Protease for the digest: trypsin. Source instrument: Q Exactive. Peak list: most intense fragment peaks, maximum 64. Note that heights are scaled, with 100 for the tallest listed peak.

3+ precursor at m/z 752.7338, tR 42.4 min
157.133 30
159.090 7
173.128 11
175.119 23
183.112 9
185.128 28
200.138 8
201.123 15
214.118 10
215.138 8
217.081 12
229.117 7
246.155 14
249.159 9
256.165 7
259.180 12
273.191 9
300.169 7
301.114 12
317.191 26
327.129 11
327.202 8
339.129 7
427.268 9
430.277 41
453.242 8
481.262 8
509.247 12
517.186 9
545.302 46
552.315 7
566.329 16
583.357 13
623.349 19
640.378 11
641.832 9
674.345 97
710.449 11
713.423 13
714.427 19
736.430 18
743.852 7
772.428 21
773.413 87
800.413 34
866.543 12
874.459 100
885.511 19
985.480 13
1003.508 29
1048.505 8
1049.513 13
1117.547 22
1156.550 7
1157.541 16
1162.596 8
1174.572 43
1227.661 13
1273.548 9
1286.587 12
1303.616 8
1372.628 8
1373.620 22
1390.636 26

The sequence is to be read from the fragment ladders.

Precursor at m/z 752.7338 and 3+, hence neutral mass 2255.180 Da.

y series, read from the C-terminus, beginning at water plus a proton (19.018):
y1 175.119: +156.101 = R
y2 246.155: +71.036 = A
y3 317.191: +71.036 = A
y4 430.277: +113.086 = L/I
y5 545.302: +115.025 = D
y6 674.345: +129.043 = E
y7 773.413: +99.068 = V
y8 874.459: +101.046 = T
y9 1003.508: +129.049 = E
y10 1117.547: +114.039 = N
y11 1174.572: +57.025 = G
y12 1303.616: +129.044 = E
y13 1390.636: +87.020 = S
End of the y ladder to MH+: 865.55 = a stretch of undetermined residues

b ions read from the N-terminal end; the starting point is a proton (1.007):
b2 185.128: +184.121 = a gap that fits A + L/I (order open)
b3 256.165: +71.037 = A
b4 427.268: +171.103 = K(+43.01)
b 583.357: +156.089 = a gap that fits R, or G + V (order open)
b 640.378: +57.021 = G
b 866.543: +226.165 = tentatively L/I + L/I

Sequence with mass gaps: [gap 184.121]AK[+43.0058][gap 156.089]G[gap 226.165]SEGNETVEDLAAR. Read L as L or I.

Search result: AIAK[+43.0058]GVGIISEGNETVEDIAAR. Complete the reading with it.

- AI: calculated 184.121, observed 184.121
- GV: calculated 156.090, observed 156.089
- II: calculated 226.168, observed 226.165
The whole peptide comes to 2255.176 Da, against 2255.180 measured.

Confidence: probable
Fragment ions:
175.119,y1
246.155,y2
317.191,y3
430.277,y4
545.302,y5
674.345,y6
773.413,y7
874.459,y8
1003.508,y9
1117.547,y10
1174.572,y11
1303.616,y12
1390.636,y13
185.128,b2
256.165,b3
427.268,b4
583.357,b6
640.378,b7
866.543,b9
300.169,y3-NH3
1156.550,y11-H2O
1157.541,y11-NH3
1286.587,y12-NH3
1372.628,y13-H2O
1373.620,y13-NH3
743.852,y14-NH3^2
566.329,b6-NH3
623.349,b7-NH3
736.430,b8-NH3
157.133,a2
173.128,int. IS-CO
183.112,int. IS-H2O
201.123,int. IS
214.118,int. GVG
217.081,int. SE
229.117,int. VE
301.114,int. EGN
327.202,int. GVGI